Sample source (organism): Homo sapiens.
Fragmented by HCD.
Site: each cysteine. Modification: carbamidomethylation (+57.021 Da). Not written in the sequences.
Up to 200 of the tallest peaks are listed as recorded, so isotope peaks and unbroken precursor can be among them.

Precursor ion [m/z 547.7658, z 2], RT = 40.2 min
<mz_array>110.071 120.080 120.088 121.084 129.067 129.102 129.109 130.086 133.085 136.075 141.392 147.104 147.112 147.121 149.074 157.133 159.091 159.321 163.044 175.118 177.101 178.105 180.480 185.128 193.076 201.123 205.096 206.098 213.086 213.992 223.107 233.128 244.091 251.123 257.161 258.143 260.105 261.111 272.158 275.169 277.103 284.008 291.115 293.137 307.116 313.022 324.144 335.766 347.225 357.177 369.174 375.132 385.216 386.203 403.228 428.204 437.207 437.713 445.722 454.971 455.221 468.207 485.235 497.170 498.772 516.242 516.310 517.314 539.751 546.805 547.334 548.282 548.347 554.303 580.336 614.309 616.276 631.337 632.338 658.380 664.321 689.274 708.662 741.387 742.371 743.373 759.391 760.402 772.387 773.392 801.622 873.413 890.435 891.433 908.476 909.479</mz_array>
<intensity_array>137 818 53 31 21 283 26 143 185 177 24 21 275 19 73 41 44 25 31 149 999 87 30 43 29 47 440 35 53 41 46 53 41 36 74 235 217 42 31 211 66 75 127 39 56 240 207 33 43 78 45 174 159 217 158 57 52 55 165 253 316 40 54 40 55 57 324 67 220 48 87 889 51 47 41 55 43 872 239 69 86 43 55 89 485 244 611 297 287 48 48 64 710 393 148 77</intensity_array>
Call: GFMQDLQQK
Conf.: confident
Chemical formula: C47H75N13O15S
Error: -5.1 ppm
Intensity explained: 61%
Bonds covered: 7 of 8
From protein: Macrosialin (CD68, P34810)
Organism: Homo sapiens
Observed mass: 1093.517 Da
Peak labels: [(147.11, "y1"), (275.17, "y2"), (403.23, "y3"), (516.31, "y4"), (631.34, "y5"), (759.39, "y6"), (890.44, "y7"), (445.72, "y7 2+"), (205.10, "b2"), (129.10, "y1-H2O"), (130.09, "y1-NH3"), (257.16, "y2-H2O"), (258.14, "y2-NH3"), (385.22, "y3-H2O"), (386.20, "y3-NH3"), (614.31, "y5-NH3"), (741.39, "y6-H2O"), (742.37, "y6-NH3"), (873.41, "y7-NH3"), (437.21, "y7-NH3 2+"), (177.10, "a2"), (244.09, "int. QD"), (260.11, "int. MQ"), (357.18, "int. QDL"), (375.13, "int. MQD"), (485.24, "int. QDLQ"), (120.08, "immonium F"), (121.08, "immonium F isotope"), (178.11, "a2 isotope"), (206.10, "b2 isotope"), (261.11, "int. MQ isotope"), (517.31, "y4 isotope"), (632.34, "y5 isotope"), (743.37, "y6-NH3 isotope"), (891.43, "y7 isotope")]